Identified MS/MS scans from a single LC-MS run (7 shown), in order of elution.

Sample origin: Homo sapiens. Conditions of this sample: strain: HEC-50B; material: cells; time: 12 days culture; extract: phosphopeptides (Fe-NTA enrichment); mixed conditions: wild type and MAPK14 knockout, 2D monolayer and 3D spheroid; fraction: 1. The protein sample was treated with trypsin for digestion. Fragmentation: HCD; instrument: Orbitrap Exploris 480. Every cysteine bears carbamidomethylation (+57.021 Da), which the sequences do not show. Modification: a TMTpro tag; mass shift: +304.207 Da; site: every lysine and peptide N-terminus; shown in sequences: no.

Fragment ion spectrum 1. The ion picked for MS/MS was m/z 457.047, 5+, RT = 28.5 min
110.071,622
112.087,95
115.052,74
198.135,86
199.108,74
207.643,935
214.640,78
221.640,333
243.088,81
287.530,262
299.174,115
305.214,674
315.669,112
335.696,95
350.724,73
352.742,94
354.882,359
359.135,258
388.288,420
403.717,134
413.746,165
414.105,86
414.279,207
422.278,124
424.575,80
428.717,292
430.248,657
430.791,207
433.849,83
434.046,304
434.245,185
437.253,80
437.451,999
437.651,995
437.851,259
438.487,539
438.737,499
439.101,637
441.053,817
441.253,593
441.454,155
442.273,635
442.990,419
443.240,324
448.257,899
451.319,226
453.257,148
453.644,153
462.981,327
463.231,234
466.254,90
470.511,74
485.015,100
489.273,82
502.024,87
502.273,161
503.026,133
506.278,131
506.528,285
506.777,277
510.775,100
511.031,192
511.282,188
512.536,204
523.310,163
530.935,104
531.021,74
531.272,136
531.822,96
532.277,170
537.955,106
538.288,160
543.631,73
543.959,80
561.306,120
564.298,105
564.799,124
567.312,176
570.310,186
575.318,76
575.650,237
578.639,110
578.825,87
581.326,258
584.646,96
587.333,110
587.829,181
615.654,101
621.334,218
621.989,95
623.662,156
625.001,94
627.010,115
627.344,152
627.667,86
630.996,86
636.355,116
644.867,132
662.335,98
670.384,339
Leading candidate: HLDRS[Phospho]PESDRPRK
Match probability: 98%
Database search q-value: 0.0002
Measured neutral mass: 2280.199 Da
Interpreted peaks: 451.319 y1; 352.742 y3²⁺; 430.791 y4²⁺; 287.530 y4³⁺; 531.822 y6²⁺; 354.882 y6³⁺; 644.867 y8²⁺; 430.248 y8³⁺; 442.273 b1; 221.640 b1²⁺; 670.384 b3; 335.696 b3²⁺; 413.746 b4²⁺; 422.278 y4-NH3²⁺; 523.310 y6-NH3²⁺; 587.333 y7-H2O²⁺; 587.829 y7-NH3²⁺; 636.355 y8-NH3²⁺; 448.257 b5-H3PO4²⁺; 561.306 b7-H3PO4²⁺; 662.335 b9-H3PO4²⁺; 414.279 a1; 437.451 precursor-H3PO4⁵⁺; 453.644 precursor-NH3⁵⁺; 110.071 Imm-H; 112.087 Imm-R-NH3; 305.214 intact tag; 437.651 precursor-H3PO4⁵⁺ isotope; 437.851 precursor-H3PO4⁵⁺ 2nd isotope

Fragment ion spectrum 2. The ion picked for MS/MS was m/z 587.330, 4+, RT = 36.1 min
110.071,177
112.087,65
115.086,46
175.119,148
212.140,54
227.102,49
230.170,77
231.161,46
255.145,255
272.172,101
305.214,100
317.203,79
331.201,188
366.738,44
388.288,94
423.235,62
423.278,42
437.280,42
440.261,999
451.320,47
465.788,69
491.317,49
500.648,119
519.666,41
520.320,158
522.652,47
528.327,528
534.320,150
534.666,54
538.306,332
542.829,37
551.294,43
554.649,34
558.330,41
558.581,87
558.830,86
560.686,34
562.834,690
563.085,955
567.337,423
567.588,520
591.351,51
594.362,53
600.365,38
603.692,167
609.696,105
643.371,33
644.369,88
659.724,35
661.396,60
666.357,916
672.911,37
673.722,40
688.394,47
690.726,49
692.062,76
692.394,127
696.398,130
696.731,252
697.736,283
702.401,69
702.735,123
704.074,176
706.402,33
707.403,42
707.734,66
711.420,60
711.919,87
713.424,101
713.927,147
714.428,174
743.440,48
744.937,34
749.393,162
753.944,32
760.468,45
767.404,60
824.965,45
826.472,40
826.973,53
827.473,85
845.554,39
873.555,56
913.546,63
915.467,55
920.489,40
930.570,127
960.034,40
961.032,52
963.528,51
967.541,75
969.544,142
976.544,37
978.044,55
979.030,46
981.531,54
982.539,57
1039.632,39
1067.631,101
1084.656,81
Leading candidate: RAEVLGHKT[Phospho]PEPAPR
Match probability: 99%
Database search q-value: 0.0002
Measured neutral mass: 2345.291 Da
Interpreted peaks: 175.119 y1; 272.172 y2; 440.261 y4; 666.357 y6; 231.161 b1²⁺; 661.396 b3; 331.201 b3²⁺; 760.468 b4; 873.555 b5; 437.280 b5²⁺; 930.570 b6; 465.788 b6²⁺; 1067.631 b7; 534.320 b7²⁺; 500.648 b8³⁺; 255.145 y2-NH3; 423.235 y4-NH3; 551.294 y5-H2O; 749.393 y7-H3PO4; 591.351 y8-H3PO4²⁺; 688.394 y10-H3PO4²⁺; 744.937 y11-H3PO4²⁺; 644.369 b3-NH3; 743.440 b4-NH3; 913.546 b6-NH3; 845.554 a5; 1039.632 a7; 562.834 precursor-H3PO4⁴⁺; 110.071 Imm-H; 112.087 Imm-R-NH3; 305.214 intact tag; 563.085 precursor-H3PO4⁴⁺ isotope

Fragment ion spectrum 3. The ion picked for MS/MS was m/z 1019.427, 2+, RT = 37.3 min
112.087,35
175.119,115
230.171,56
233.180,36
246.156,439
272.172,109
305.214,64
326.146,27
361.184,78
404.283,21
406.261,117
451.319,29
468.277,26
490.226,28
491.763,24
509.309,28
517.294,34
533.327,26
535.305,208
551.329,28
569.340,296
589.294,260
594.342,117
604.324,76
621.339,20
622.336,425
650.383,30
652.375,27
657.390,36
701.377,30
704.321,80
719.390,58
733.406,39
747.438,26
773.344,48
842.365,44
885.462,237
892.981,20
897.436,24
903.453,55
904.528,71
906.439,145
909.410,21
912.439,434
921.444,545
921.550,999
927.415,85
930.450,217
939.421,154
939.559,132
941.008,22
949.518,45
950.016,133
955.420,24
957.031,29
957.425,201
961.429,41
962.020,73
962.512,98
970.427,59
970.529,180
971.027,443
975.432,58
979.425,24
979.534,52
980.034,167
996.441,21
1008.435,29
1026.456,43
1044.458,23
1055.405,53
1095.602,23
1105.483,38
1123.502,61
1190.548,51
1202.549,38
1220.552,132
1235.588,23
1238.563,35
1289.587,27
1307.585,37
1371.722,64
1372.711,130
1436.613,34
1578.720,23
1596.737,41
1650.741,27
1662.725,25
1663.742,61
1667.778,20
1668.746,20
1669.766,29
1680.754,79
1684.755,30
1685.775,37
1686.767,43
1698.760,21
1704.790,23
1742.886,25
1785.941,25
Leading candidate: TESPPS[Phospho]PSS[Phospho]DVEDAR
Match probability: 90%
Other possibilities: TESPPS[Phospho]PS[Phospho]SDVEDAR (confidence 5%)
Same sequence; the site is what is uncertain.
Measured neutral mass: 2036.839 Da
Interpreted peaks, taking the likeliest candidate: 175.119 y1; 246.156 y2; 361.184 y3; 490.226 y4; 589.294 y5; 704.321 y6; 1055.405 y9; 406.261 b1; 535.305 b2; 622.336 b3; 719.390 b4; 773.344 y7-H3PO4; 957.425 y9-H3PO4; 517.294 b2-H2O; 604.324 b3-H2O; 701.377 b4-H2O; 885.462 b6-H3PO4; 594.342 a3; 970.427 precursor-H3PO4²⁺; 112.087 Imm-R-NH3; 305.214 intact tag

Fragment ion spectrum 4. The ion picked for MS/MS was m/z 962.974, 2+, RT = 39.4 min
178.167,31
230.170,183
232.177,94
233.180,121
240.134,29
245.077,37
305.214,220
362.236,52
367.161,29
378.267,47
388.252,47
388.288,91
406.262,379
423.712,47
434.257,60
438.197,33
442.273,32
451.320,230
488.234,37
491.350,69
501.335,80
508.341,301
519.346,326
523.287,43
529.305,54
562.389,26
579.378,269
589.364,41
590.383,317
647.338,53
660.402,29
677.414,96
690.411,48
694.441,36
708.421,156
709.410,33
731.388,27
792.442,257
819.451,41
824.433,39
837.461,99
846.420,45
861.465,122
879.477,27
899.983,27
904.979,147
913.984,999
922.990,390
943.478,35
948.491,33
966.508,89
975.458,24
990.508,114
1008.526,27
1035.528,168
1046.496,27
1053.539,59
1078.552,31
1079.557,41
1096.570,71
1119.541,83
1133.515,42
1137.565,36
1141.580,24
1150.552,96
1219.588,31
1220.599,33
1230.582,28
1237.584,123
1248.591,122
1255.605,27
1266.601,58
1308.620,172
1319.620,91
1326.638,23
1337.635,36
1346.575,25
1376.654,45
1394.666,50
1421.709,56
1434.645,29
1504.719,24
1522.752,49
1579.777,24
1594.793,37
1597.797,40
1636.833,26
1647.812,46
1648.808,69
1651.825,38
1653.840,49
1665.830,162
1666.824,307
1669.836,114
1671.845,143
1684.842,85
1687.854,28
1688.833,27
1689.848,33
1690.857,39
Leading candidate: TIASDS[Phospho]EEEAGK
Match probability: 99%
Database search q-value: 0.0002
Measured neutral mass: 1923.933 Da
Interpreted peaks: 451.320 y1; 508.341 y2; 579.378 y3; 708.421 y4; 837.461 y5; 966.508 y6; 406.262 b1; 519.346 b2; 590.383 b3; 677.414 b4; 792.442 b5; 1346.575 b9; 690.411 y4-H2O; 819.451 y5-H2O; 948.491 y6-H2O; 1035.528 y7-H3PO4; 1150.552 y8-H3PO4; 1237.584 y9-H3PO4; 1308.620 y10-H3PO4; 1421.709 y11-H3PO4; 501.335 b2-H2O; 861.465 b6-H3PO4; 990.508 b7-H3PO4; 1119.541 b8-H3PO4; 1248.591 b9-H3PO4; 1319.620 b10-H3PO4; 1376.654 b11-H3PO4; 378.267 a1; 491.350 a2; 562.389 a3; 913.984 precursor-H3PO4²⁺; 305.214 intact tag

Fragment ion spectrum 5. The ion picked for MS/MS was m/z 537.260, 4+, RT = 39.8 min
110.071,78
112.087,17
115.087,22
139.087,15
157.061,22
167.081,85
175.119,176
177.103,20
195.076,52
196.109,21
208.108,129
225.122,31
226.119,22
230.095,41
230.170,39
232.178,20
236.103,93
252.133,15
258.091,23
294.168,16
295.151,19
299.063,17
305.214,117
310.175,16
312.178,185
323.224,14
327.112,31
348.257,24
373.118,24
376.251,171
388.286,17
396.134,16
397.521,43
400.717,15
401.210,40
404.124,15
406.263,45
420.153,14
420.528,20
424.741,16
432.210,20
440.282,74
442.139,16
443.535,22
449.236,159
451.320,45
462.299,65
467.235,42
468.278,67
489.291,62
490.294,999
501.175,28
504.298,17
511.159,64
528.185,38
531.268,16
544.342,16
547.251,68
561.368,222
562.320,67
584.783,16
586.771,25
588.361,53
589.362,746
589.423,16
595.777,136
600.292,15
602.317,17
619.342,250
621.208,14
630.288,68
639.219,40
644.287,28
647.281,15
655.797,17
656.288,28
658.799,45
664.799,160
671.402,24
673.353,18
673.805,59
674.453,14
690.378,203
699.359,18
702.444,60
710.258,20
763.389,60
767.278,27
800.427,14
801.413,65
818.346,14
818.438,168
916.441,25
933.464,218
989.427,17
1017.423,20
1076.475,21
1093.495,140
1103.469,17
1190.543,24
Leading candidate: ANVLSS[Phospho]PCDQAGLHHR
Match probability: 98%
Measured neutral mass: 2145.011 Da
Interpreted peaks: 175.119 y1; 312.178 y2; 449.236 y3; 225.122 y3²⁺; 562.320 y4; 619.342 y5; 310.175 y5²⁺; 690.378 y6; 818.438 y7; 933.464 y8; 467.235 y8²⁺; 1093.495 y9; 547.251 y9²⁺; 1190.543 y10; 595.777 y10²⁺; 397.521 y10³⁺; 376.251 b1; 490.294 b2; 589.362 b3; 702.444 b4; 294.168 y2-H2O; 295.151 y2-NH3; 432.210 y3-NH3; 602.317 y5-NH3; 673.353 y6-NH3; 801.413 y7-NH3; 401.210 y7-NH3²⁺; 916.441 y8-NH3; 1076.475 y9-NH3; 586.771 y10-H2O²⁺; 630.288 y11-H3PO4²⁺; 673.805 y12-H3PO4²⁺; 348.257 a1; 462.299 a2; 561.368 a3; 674.453 a4; 230.095 int PC-CO; 258.091 int PC; 373.118 int PCD; 404.124 int CDQ; 501.175 int PCDQ; 110.071 Imm-H; 112.087 Imm-R-NH3; 305.214 intact tag

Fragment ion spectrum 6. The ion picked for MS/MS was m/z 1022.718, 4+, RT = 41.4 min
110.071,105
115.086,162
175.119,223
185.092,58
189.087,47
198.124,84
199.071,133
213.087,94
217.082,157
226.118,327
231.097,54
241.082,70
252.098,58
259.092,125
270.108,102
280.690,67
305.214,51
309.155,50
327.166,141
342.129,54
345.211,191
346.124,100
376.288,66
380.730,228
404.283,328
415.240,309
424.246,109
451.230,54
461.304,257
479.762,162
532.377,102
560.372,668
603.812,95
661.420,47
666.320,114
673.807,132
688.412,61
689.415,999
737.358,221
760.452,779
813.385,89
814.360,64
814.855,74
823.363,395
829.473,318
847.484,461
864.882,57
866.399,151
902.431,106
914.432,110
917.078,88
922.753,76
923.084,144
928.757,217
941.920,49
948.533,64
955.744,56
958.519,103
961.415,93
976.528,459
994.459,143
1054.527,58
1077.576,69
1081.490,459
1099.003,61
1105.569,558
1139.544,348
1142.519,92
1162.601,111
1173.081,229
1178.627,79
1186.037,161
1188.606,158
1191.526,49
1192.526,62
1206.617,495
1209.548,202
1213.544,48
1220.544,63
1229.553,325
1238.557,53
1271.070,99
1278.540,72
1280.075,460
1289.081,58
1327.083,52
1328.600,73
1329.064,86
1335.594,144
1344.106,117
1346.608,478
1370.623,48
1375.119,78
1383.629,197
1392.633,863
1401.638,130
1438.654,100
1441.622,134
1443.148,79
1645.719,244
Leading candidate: VGVEASEETPQTSSSSARPGT[Phospho]PSDHQSQEASQFER
Match probability: 98%
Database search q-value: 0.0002
Measured neutral mass: 4086.843 Da
Interpreted peaks: 175.119 y1; 451.230 y3; 226.118 y3²⁺; 666.320 y5; 737.358 y6; 866.399 y7; 994.459 y8; 1081.490 y9; 1209.548 y10; 1346.608 y11; 673.807 y11²⁺; 1645.719 y14; 823.363 y14²⁺; 1278.540 y23²⁺; 1329.064 y24²⁺; 1441.622 y26²⁺; 961.415 y26³⁺; 404.283 b1; 461.304 b2; 560.372 b3; 689.415 b4; 760.452 b5; 847.484 b6; 976.528 b7; 1105.569 b8; 1206.617 b9; 1054.527 b18²⁺; 1192.526 y10-NH3; 1328.600 y11-H2O; 814.360 y14-H2O²⁺; 814.855 y14-NH3²⁺; 864.882 y15-H3PO4²⁺; 941.920 y17-H3PO4²⁺; 1099.003 y20-H3PO4²⁺; 1142.519 y21-H3PO4²⁺; 1186.037 y22-H3PO4²⁺; 1229.553 y23-H3PO4²⁺; 1280.075 y24-H3PO4²⁺; 1344.106 y25-H3PO4²⁺; 1392.633 y26-H3PO4²⁺; 1443.148 y27-H3PO4²⁺; 829.473 b6-H2O; 958.519 b7-H2O; 1188.606 b9-H2O; 1173.081 b21-H3PO4²⁺; 1213.544 b21-NH3²⁺; 376.288 a1; 532.377 a3; 661.420 a4; 948.533 a7; 1077.576 a8; 1178.627 a9; 185.092 int PS; 189.087 int TS; 199.071 int SE-H2O; 213.087 int ET-H2O; 217.082 int SE; 231.097 int ET; 241.082 int EE-H2O; 259.092 int EE; 309.155 int TPQ-H2O; 327.166 int TPQ; 346.124 int SEE; 110.071 Imm-H; 305.214 intact tag

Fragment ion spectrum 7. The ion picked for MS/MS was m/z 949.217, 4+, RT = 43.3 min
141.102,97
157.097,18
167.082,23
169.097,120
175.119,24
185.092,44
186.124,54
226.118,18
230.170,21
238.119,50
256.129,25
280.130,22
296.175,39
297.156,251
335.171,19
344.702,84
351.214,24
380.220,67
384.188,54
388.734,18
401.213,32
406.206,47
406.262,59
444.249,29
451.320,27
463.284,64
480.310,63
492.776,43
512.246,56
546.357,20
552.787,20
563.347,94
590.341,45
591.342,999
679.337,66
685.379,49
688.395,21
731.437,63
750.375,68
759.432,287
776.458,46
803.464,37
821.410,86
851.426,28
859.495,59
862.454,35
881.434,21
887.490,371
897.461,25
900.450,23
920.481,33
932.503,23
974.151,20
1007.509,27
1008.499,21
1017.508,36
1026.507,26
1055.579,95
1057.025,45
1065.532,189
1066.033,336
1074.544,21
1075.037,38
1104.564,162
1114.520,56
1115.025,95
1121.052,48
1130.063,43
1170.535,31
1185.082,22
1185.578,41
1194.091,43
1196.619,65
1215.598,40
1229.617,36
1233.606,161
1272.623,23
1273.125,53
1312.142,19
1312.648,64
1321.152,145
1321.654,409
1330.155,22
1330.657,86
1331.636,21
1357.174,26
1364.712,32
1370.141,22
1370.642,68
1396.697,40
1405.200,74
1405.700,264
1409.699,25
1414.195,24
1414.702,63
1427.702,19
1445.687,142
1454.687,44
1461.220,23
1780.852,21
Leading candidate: TGQPAQPAPSAQQPPRPPAS[Phospho]PDEPSVAASSVGSSR
Match probability: 98%
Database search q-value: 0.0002
Measured neutral mass: 3792.839 Da
Interpreted peaks: 175.119 y1; 406.206 y4; 679.337 y7; 750.375 y8; 821.410 y9; 920.481 y10; 1007.509 y11; 1104.564 y12; 552.787 y12²⁺; 1233.606 y13; 1445.687 y15; 1114.520 y22²⁺; 1370.141 y27²⁺; 406.262 b1; 463.284 b2; 591.342 b3; 688.395 b4; 759.432 b5; 887.490 b6; 1055.579 b8; 1215.598 y13-H2O; 1065.532 y22-H3PO4²⁺; 1321.152 y27-H3PO4²⁺; 1405.200 y29-H3PO4²⁺; 1272.623 b22-NH3²⁺; 563.347 a3; 731.437 a5; 859.495 a6; 141.102 int PA-CO; 157.097 int VG; 167.082 int PS-H2O; 169.097 int PA; 185.092 int PS; 226.118 int QP; 238.119 int APS-H2O; 256.129 int APS; 297.156 int QPA; 351.214 int PPR; 384.188 int PSAQ; 512.246 int PSAQQ; 1066.033 y22-H3PO4²⁺ isotope; 1115.025 y22²⁺ isotope; 1273.125 b22-NH3²⁺ isotope; 1321.654 y27-H3PO4²⁺ isotope; 1370.642 y27²⁺ isotope